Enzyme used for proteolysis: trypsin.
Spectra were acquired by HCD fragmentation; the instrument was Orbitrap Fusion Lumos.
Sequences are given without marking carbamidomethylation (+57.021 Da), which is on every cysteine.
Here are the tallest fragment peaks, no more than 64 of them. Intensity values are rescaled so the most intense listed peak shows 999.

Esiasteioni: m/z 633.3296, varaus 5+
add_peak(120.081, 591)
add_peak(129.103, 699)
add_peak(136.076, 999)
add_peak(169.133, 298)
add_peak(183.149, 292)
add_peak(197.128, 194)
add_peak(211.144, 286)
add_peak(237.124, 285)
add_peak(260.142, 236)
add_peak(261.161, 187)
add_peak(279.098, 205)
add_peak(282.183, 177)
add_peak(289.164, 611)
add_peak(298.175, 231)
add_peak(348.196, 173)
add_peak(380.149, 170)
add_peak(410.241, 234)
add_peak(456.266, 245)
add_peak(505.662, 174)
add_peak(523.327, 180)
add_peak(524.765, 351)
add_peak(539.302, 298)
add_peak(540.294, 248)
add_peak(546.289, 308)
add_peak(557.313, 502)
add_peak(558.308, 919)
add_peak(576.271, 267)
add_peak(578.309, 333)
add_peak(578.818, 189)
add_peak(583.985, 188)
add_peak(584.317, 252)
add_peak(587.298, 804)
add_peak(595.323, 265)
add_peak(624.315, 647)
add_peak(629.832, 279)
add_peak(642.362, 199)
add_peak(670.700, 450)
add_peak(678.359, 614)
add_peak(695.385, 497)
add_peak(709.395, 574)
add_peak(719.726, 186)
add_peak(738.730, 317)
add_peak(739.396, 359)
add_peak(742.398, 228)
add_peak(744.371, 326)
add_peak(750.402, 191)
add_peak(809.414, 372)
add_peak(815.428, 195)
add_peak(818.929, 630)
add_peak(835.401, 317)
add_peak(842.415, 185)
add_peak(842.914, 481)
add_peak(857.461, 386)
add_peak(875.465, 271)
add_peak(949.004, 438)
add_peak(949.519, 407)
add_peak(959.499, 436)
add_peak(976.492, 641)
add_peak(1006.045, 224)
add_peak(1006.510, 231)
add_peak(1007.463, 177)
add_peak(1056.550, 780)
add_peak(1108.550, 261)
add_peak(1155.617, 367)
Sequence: KMPVTYDNGFLFIHTDKPVYTPHQSVK (firm)
PTMs: none; Elemental formula: C147H220N36O40S; Precursor mass error: +3.4 ppm; Precursor neutral mass: 3161.612 Da; Order not fixed by the main ion series: K1-M2, P3-V4, Y6-D7, T15-D16, P18-V19, Y20-T21, P22-K27
Labelled peaks:
add_peak(120.081, 591) "imm. F"
add_peak(129.103, 699) "y1-H2O"
add_peak(136.076, 999) "imm. Y"
add_peak(169.133, 298) "?"
add_peak(183.149, 292) "?"
add_peak(197.128, 194) "?"
add_peak(211.144, 286) "?"
add_peak(237.124, 285) "?"
add_peak(260.142, 236) "b2"
add_peak(261.161, 187) "?"
add_peak(279.098, 205) "?"
add_peak(282.183, 177) "?"
add_peak(289.164, 611) "?"
add_peak(298.175, 231) "PVT internal"
add_peak(348.196, 173) "y6++"
add_peak(380.149, 170) "TYD internal"
add_peak(410.241, 234) "?"
add_peak(456.266, 245) "b4"
add_peak(505.662, 174) "?"
add_peak(523.327, 180) "?"
add_peak(524.765, 351) "?"
add_peak(539.302, 298) "b5-H2O"
add_peak(540.294, 248) "b5-NH3"
add_peak(546.289, 308) "y14+++"
add_peak(557.313, 502) "b5"
add_peak(558.308, 919) "?"
add_peak(576.271, 267) "PVTYD internal"
add_peak(578.309, 333) "y10++"
add_peak(578.818, 189) "?"
add_peak(583.985, 188) "y15+++"
add_peak(584.317, 252) "y15+++ iso1"
add_peak(587.298, 804) "?"
add_peak(595.323, 265) "?"
add_peak(624.315, 647) "?"
add_peak(629.832, 279) "?"
add_peak(642.362, 199) "y11++"
add_peak(670.700, 450) "y17+++"
add_peak(678.359, 614) "y6-NH3"
add_peak(695.385, 497) "y6"
add_peak(709.395, 574) "?"
add_peak(719.726, 186) "y18+++"
add_peak(738.730, 317) "y19+++"
add_peak(739.396, 359) "?"
add_peak(742.398, 228) "?"
add_peak(744.371, 326) "?"
add_peak(750.402, 191) "y13++"
add_peak(809.414, 372) "?"
add_peak(815.428, 195) "?"
add_peak(818.929, 630) "y14++"
add_peak(835.401, 317) "b7"
add_peak(842.415, 185) "?"
add_peak(842.914, 481) "?"
add_peak(857.461, 386) "?"
add_peak(875.465, 271) "y15++"
add_peak(949.004, 438) "y16++"
add_peak(949.519, 407) "?"
add_peak(959.499, 436) "y8"
add_peak(976.492, 641) "?"
add_peak(1006.045, 224) "?"
add_peak(1006.510, 231) "?"
add_peak(1007.463, 177) "?"
add_peak(1056.550, 780) "?"
add_peak(1108.550, 261) "?"
add_peak(1155.617, 367) "y10"